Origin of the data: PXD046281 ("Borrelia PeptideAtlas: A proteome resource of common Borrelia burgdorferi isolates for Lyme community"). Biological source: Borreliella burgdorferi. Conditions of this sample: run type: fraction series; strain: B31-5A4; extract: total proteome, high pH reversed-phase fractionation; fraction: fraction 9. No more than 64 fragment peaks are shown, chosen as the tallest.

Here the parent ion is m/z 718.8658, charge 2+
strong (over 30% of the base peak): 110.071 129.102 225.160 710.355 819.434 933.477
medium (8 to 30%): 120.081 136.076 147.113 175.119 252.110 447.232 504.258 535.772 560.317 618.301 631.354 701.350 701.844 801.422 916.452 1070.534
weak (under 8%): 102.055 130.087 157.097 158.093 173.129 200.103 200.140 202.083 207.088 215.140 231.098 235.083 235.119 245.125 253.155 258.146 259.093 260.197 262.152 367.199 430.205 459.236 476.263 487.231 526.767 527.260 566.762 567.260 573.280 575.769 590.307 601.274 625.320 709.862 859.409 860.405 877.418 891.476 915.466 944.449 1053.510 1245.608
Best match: unassigned
Observed mass: 1435.717 Da